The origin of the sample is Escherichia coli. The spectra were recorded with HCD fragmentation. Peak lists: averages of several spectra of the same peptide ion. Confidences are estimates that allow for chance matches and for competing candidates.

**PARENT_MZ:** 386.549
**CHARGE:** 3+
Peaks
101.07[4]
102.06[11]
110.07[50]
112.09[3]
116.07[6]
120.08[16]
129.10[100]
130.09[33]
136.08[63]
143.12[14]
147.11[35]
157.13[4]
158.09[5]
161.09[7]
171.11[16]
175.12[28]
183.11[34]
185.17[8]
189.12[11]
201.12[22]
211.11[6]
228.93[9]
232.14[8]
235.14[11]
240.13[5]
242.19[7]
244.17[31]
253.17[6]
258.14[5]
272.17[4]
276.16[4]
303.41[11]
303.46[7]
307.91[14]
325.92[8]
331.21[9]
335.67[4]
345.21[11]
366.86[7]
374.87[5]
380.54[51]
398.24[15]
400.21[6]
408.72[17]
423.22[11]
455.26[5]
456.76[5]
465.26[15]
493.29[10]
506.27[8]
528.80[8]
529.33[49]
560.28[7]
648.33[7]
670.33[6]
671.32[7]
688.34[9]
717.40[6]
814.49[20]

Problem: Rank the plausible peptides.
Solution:
#1 EVLKQHFEK	99%

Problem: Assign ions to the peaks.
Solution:
101.07,imm Q
102.06,a1
110.07,imm H
120.08,imm F
129.10,y1-H2O
130.09,y1-NH3
147.11,y1
201.12,a2
211.11,b2-H2O
258.14,y2-H2O
276.16,y2
335.67,y5-H2O++
380.54,precursor-H2O+++
400.21,y6-NH3++
408.72,y6++
423.22,y3
465.26,y7++
506.27,b8++
560.28,y4
670.33,y5-H2O
671.32,y5-NH3
688.34,y5
717.40,b6-H2O

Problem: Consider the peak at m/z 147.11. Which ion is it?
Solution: Assignment for m/z 147.11: y1, i.e. the last residue (K), charge 1+.

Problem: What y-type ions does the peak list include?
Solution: y1, y2, y3, y4, y5, y6 and y7.